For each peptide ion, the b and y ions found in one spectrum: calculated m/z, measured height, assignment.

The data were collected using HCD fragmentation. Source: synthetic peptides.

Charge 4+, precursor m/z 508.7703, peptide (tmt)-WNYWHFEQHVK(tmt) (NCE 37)
306.705 : 140 "y3²⁺"
370.734 : 30 "y4²⁺"
376.276 : 999 "y1"
385.215 : 80 "y7³⁺"
416.250 : 100 "b1"
435.256 : 40 "y5²⁺"
447.242 : 10 "y8³⁺"
475.344 : 599 "y2"
508.751 : 200 "b5²⁺"
519.912 : 10 "b9³⁺"
530.292 : 500 "b2"
577.319 : 240 "y7²⁺"
582.285 : 80 "b6²⁺"
612.403 : 160 "y3"
646.806 : 210 "b7²⁺"
670.359 : 30 "y8²⁺"
693.356 : 410 "b3"
710.835 : 150 "b8²⁺"
740.462 : 60 "y4"
779.365 : 20 "b9²⁺"
869.504 : 70 "y5"
879.435 : 180 "b4"

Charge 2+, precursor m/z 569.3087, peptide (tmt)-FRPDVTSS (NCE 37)
106.050 : 30 "y1"
193.082 : 100 "y2"
294.130 : 20 "y3"
373.213 : 999 "b4²⁺"
377.239 : 20 "b1"
422.748 : 60 "b5²⁺"
473.271 : 130 "b6²⁺"
516.787 : 100 "b7²⁺"
533.340 : 40 "b2"
605.278 : 20 "y6"
745.419 : 130 "b4"
761.379 : 30 "y7"
844.488 : 50 "b5"
945.536 : 30 "b6"

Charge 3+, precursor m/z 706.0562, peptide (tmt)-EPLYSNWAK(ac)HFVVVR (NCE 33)
175.119 : 509 "y1"
274.187 : 160 "y2"
359.213 : 410 "b1"
373.256 : 270 "y3"
378.729 : 380 "y6²⁺"
463.782 : 180 "y7²⁺"
472.324 : 400 "y4"
499.301 : 150 "y8²⁺"
569.350 : 460 "b3"
619.393 : 729 "y5"
732.413 : 330 "b4"
749.388 : 130 "b10²⁺"
756.452 : 999 "y6"
819.445 : 210 "b5"
822.922 : 80 "b11²⁺"
926.557 : 480 "y7"
933.488 : 739 "b6"
997.594 : 410 "y8"
1190.604 : 130 "b8"

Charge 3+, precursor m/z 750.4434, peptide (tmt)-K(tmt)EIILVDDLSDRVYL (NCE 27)
295.165 : 250 "y2"
358.739 : 375 "b2²⁺"
415.281 : 500 "b3²⁺"
471.823 : 812 "b4²⁺"
528.365 : 999 "b5²⁺"
550.335 : 250 "y4"
577.899 : 812 "b6²⁺"
635.413 : 687 "b7²⁺"
692.926 : 999 "b8²⁺"
749.468 : 312 "b9²⁺"
752.394 : 250 "y6"
850.498 : 250 "b11²⁺"
865.478 : 312 "y7"
978.083 : 187 "b13²⁺"
980.505 : 312 "y8"
1095.532 : 312 "y9"
1194.600 : 187 "y10"
1307.684 : 125 "y11"
1420.768 : 62 "y12"

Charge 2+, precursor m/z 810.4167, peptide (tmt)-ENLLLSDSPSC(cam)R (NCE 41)
175.119 : 270 "y1"
335.150 : 60 "y2"
359.213 : 320 "b1"
422.182 : 20 "y3"
473.256 : 529 "b2"
519.234 : 170 "y4"
586.340 : 519 "b3"
606.266 : 999 "y5"
699.424 : 420 "b4"
721.293 : 40 "y6"
808.325 : 70 "y7"
812.508 : 130 "b5"
899.540 : 40 "b6"
921.409 : 90 "y8"
1014.567 : 180 "b7"
1034.494 : 70 "y9"
1101.599 : 30 "b8"
1147.578 : 30 "y10"
1261.620 : 60 "y11"
1445.714 : 20 "b11"

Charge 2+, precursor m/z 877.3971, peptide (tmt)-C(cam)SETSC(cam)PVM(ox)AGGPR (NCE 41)
175.119 : 340 "y1"
272.172 : 170 "y2"
329.193 : 120 "y3"
386.215 : 290 "y4"
390.201 : 809 "b1"
457.252 : 579 "y5"
477.233 : 290 "b2"
606.275 : 759 "b3"
707.323 : 509 "b4"
794.355 : 559 "b5"
954.386 : 999 "b6"
1051.439 : 140 "b7"
1150.507 : 270 "b8"

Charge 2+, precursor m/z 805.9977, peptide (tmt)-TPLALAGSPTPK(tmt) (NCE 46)
331.218 : 559 "b1"
376.276 : 210 "y1"
428.271 : 20 "b2"
473.328 : 999 "y2"
541.355 : 280 "b3"
574.376 : 60 "y3"
612.392 : 350 "b4"
671.429 : 140 "y4"
725.476 : 120 "b5"
758.461 : 40 "y5"
796.513 : 50 "b6"
815.482 : 40 "y6"
853.534 : 40 "b7"
886.520 : 40 "y7"
940.567 : 20 "b8"
999.604 : 10 "y8"

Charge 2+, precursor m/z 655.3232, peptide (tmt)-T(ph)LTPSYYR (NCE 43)
175.119 : 999 "y1"
338.182 : 140 "y2"
343.169 : 30 "y5²⁺"
411.184 : 110 "b1"
501.246 : 80 "y3"
524.268 : 20 "b2"
588.278 : 70 "y4"
685.330 : 430 "y5"
786.378 : 110 "y6"
899.462 : 130 "y7"

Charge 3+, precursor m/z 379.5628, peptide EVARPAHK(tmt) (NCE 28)
229.118 : 30 "b2"
257.171 : 360 "y2²⁺"
341.216 : 130 "y4²⁺"
376.276 : 539 "y1"
381.206 : 160 "b7²⁺"
419.266 : 110 "y5²⁺"
454.785 : 999 "y6²⁺"
504.319 : 240 "y7²⁺"
513.335 : 90 "y2"
624.346 : 40 "b6"